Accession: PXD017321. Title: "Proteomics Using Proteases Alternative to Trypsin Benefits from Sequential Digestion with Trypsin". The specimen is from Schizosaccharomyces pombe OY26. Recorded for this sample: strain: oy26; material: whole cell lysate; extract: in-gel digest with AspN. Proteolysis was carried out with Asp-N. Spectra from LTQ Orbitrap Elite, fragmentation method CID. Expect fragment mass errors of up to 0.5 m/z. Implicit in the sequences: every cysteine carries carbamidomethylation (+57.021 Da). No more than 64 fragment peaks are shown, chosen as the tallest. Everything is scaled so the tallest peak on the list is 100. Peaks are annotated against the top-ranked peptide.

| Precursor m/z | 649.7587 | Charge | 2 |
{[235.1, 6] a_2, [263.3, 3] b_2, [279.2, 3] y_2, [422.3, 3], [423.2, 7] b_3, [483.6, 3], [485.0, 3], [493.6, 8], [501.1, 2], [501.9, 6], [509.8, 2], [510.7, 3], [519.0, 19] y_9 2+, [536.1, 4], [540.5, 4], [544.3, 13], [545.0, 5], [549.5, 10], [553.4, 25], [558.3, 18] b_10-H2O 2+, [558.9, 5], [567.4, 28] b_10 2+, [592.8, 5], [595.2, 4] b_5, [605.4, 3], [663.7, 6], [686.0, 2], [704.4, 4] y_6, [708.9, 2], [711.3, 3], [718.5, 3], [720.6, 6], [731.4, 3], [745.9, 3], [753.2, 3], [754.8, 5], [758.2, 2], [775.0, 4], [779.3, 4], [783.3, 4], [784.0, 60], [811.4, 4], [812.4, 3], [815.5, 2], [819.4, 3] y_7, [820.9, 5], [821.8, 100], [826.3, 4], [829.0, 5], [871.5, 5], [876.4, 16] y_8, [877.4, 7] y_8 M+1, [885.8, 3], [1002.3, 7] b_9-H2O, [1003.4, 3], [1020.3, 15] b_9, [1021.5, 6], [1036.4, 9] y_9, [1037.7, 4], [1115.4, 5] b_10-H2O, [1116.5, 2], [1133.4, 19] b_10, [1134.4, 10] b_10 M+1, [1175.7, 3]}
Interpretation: DFCGDNHSSIF [very strong, 99%]
PTMs: only the fixed ones
Elemental formula: C55H75N15O20S
Precursor mass error: -0.4 ppm
Bond coverage: 6 of 10
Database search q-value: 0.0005
Neutral mass: 1297.503 Da
Residues whose order the peaks leave open: D1-F2, N6-S9